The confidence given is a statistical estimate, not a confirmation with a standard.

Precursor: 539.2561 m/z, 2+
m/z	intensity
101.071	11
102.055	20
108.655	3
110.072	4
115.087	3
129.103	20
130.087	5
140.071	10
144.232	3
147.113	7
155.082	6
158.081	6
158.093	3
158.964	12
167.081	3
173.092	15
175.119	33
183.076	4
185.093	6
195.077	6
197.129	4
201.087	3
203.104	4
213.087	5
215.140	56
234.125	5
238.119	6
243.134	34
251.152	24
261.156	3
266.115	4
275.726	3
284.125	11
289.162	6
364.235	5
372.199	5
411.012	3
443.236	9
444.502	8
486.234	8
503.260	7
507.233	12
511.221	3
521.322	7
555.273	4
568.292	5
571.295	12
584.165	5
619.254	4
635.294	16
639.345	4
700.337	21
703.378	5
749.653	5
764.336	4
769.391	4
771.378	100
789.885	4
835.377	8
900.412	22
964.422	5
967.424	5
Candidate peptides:
  IEAEQAM[Oxidation]NR (0.99)
Mods: oxidation on M7 | Chemical formula: C42H72N14O17S | Theoretical neutral mass: 1076.4921 Da | Explained intensity: 58% | Bond coverage: 7 of 8 | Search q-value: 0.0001 | Order taken from the database: A6-M7
What each peak is: 101.071 = imm Q; 102.055 = imm E; 158.093 = y1-NH3; 175.119 = y1; 215.140 = a2; 243.134 = b2; 289.162 = y2; 372.199 = y3-CH4SO; 443.236 = y4-CH4SO; 507.233 = y4; 571.295 = y5-CH4SO; 635.294 = y5; 700.337 = y6-CH4SO; 764.336 = y6; 771.378 = y7-CH4SO; 835.377 = y7; 900.412 = y8-CH4SO; 964.422 = y8

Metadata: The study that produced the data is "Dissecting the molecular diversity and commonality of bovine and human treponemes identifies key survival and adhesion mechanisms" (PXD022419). Recorded for this sample: material: cell pellet. Enzyme used for proteolysis: trypsin. Data acquired on Q Exactive.